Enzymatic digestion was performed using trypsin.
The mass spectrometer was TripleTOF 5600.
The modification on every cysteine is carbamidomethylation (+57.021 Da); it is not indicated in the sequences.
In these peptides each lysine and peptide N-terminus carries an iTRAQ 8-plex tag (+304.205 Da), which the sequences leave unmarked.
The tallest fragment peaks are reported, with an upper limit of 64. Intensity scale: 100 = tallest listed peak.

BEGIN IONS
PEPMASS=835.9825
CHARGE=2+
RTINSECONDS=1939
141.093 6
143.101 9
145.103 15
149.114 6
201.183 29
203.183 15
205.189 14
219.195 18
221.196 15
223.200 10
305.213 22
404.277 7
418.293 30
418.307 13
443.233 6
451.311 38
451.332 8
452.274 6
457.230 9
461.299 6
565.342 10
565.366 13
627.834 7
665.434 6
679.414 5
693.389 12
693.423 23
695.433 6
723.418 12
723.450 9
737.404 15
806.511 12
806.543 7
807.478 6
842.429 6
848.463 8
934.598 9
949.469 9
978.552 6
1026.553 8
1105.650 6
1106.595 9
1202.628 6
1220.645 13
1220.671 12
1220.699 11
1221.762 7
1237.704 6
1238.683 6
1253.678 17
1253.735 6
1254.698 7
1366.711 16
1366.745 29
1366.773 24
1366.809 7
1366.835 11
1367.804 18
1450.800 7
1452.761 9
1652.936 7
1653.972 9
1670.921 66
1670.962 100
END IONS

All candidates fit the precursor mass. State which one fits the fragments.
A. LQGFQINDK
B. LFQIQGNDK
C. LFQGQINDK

B, peptide LFQIQGNDK. How many b and y ions match? 5 for A, 11 for B and 9 for C.

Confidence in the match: 0.99
Interpreted peaks:
451.311: y1
737.404: y4
978.552: y6
1106.595: y7
1253.678: y8
418.293: b1
565.366: b2
693.423: b3
806.511: b4
1105.650: b7
1220.645: b8
1202.628: b8-18
665.434: a3
1670.962: prec
305.213: cleaved tag